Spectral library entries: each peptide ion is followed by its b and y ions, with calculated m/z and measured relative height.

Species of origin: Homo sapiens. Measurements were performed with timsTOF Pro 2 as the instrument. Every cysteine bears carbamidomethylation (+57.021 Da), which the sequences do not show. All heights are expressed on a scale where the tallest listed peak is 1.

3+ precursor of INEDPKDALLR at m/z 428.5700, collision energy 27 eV
'406.753' '1.00' y7++
'587.351' '0.97' y5
'812.499' '0.95' y7
'927.526' '0.90' y8
'715.446' '0.88' y6
'585.809' '0.68' y10++
'528.788' '0.65' y9++
'472.204' '0.59' b4
'357.177' '0.55' b3
'288.203' '0.46' y2
'442.211' '0.45' b8++
'1056.568' '0.43' y9
'996.500' '0.38' b9
'472.324' '0.08' y4

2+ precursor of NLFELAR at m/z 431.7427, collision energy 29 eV
'635.351' '1.00' y5
'488.283' '0.39' y4
'359.240' '0.23' y3
'617.329' '0.17' b5
'375.203' '0.13' b3
'748.435' '0.10' y6
'228.134' '0.09' b2

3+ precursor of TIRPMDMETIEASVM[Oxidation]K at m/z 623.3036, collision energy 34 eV
'714.360' '1.00' b6
'894.460' '1.00' y8
'551.286' '0.96' y5
'294.148' '0.85' y2
'599.333' '0.47' b5
'974.443' '0.44' b8
'845.401' '0.41' b7
'861.399' '0.40' b15++
'827.386' '0.39' y14++
'371.240' '0.38' b3
'680.328' '0.37' y6
'393.217' '0.33' y3
'480.249' '0.32' y4
'1023.503' '0.30' y9
'659.312' '0.29' b11++
'1388.655' '0.29' b12
'487.725' '0.27' b8++
'793.412' '0.27' y7
'1075.491' '0.26' b9
'1188.575' '0.14' b10
'538.249' '0.11' b9++

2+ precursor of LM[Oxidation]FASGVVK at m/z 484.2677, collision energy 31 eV
'246.181' '1.00' y2
'261.127' '1.00' b2
'854.444' '0.95' y8
'707.409' '0.49' y7
'560.340' '0.35' y6

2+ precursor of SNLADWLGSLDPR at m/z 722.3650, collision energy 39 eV
'272.172' '1.00' y2
'644.336' '0.89' y6
'757.420' '0.87' y7
'315.166' '0.64' b3
'687.310' '0.63' b6
'1242.648' '0.45' y11
'1057.531' '0.44' b10
'1058.526' '0.40' y9

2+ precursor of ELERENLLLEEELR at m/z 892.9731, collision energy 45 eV
'546.288' '1.00' y4
'884.447' '0.63' b7
'288.203' '0.59' y2
'528.278' '0.57' b4
'901.499' '0.56' y7
'1257.668' '0.52' y10
'997.531' '0.48' b8
'1497.743' '0.28' b12
'1610.827' '0.27' b13
'1110.615' '0.26' b9
'1014.583' '0.19' y8

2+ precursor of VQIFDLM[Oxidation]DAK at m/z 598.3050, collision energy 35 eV
'855.392' '1.00' y7
'708.323' '0.91' y6
'480.212' '0.89' y4
'228.134' '0.46' b2
'968.476' '0.45' y8
'978.460' '0.44' b8
'333.177' '0.41' y3
'341.218' '0.41' b3
'593.296' '0.34' y5
'603.314' '0.29' b5
'1096.534' '0.28' y9

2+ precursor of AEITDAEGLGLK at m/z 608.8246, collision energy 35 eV
'802.430' '1.00' y8
'903.478' '0.99' y9
'687.404' '0.58' y7
'487.324' '0.41' y5
'415.219' '0.35' b4
'1016.562' '0.35' y10
'430.302' '0.34' y4
'1145.605' '0.30' y11
'616.366' '0.24' y6
'787.347' '0.24' b8
'314.171' '0.21' b3
'201.087' '0.20' b2
'601.283' '0.19' b6
'317.218' '0.18' y3
'530.246' '0.16' b5

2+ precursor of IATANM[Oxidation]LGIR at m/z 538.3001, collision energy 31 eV
'962.509' '1.00' y9
'719.387' '0.86' y6
'458.309' '0.82' y4
'901.481' '0.61' b9
'357.213' '0.60' b4
'790.424' '0.53' y7
'891.472' '0.52' y8

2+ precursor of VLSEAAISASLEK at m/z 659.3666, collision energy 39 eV
'1105.573' '1.00' y11
'213.160' '0.72' b2
'747.425' '0.52' y7
'500.271' '0.43' b5
'1218.658' '0.40' y12
'634.341' '0.38' y6
'889.499' '0.37' y9
'684.393' '0.34' b7
'1018.542' '0.30' y10
'571.309' '0.27' b6
'429.234' '0.26' b4
'818.462' '0.26' y8
'389.239' '0.25' y3
'476.271' '0.25' y4
'547.309' '0.21' y5
'276.155' '0.15' y2

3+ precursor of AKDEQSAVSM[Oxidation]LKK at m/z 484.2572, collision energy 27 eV
'626.316' '1.00' y11++
'504.281' '0.84' y9++
'659.299' '0.83' b6
'730.337' '0.82' b7
'721.428' '0.79' y6
'572.267' '0.64' b5
'444.209' '0.63' b4
'829.405' '0.52' b8
'622.359' '0.45' y5
'535.327' '0.31' y4

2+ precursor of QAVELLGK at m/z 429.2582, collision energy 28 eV
'204.134' '1.00' y2
'299.171' '0.96' b3
'729.451' '0.59' y7
'559.345' '0.45' y5
'430.302' '0.40' y4
'658.413' '0.38' y6
'317.218' '0.23' y3
'711.404' '0.21' b7

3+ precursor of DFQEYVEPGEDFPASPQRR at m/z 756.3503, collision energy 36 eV
'874.424' '1.00' y15++
'743.358' '0.97' y13++
'792.892' '0.80' y14++
'678.836' '0.66' y12++
'406.230' '0.66' y7++
'938.945' '0.66' y16++
'1002.974' '0.61' y17++
'782.336' '0.60' b6
'479.764' '0.53' y8++
'520.204' '0.51' b4
'391.161' '0.46' b3
'643.363' '0.41' y5
'556.331' '0.40' y4
'537.278' '0.37' y9++
'911.378' '0.37' b7
'1356.666' '0.32' y12
'683.267' '0.32' b5
'958.522' '0.30' y8
'1202.591' '0.17' y10

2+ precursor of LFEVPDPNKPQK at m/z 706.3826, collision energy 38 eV
'614.362' '1.00' y5
'390.202' '0.99' b3
'261.160' '0.91' b2
'500.319' '0.88' y4
'711.415' '0.78' y6
'923.495' '0.72' y8
'1265.652' '0.63' b11
'1151.605' '0.56' y10
'1022.563' '0.52' y9
'372.224' '0.49' y3
'489.271' '0.49' b4
'1298.674' '0.47' y11
'826.442' '0.30' y7